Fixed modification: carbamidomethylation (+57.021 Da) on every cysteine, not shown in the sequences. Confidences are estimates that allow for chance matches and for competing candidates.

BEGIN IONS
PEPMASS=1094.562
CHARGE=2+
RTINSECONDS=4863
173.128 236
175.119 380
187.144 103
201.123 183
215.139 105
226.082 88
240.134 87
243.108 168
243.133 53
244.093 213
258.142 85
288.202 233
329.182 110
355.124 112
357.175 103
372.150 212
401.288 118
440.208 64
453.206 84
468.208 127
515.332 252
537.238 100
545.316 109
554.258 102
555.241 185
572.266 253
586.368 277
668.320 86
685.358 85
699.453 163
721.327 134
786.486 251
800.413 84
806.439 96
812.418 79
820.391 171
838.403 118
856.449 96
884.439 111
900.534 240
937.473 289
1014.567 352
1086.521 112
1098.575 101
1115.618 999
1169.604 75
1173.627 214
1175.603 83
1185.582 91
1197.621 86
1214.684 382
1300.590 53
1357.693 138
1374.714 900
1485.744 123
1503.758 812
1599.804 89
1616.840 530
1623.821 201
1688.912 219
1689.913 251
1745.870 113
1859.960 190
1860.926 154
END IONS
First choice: SIQNELECVTNNSLANIIR [0.90]
Formula: C90H154N28O33S
Monoisotopic mass: 2187.0954 Da
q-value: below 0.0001
Protein: Wiskott-Aldrich syndrome protein family member (DPMN_050697, A0A9D4HNB3)
Protein positions: 21-39
Protein's organism: Dreissena polymorpha
Labelled peaks:
1115.618  y10
1374.714  y12
1503.758  y13
1616.840  y14
1214.684  y11
175.119  y1
1014.567  y9
586.368  y5
572.266  b5
515.332  y4
786.486  y7
900.534  y8
173.128  a2
288.202  y2
244.093  int. NE
372.150  int. QNE
555.241  b5-NH3
201.123  b2
243.108  int. QN
699.453  y6
1357.693  y12-NH3
1485.744  y13-H2O
401.288  y3
1745.870  y15
329.182  b3
215.139  int. EL-CO
357.175  int. NEL
554.258  b5-H2O
1599.804  y14-NH3
226.082  int. NE-H2O
668.320  b6-NH3
685.358  b6
800.413  y14-NH3^2
243.133  int. EL

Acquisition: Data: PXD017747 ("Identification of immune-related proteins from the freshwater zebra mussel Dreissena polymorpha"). The sample material stems from Dreissena polymorpha. Proteins were digested with trypsin. MS used: Q Exactive HF.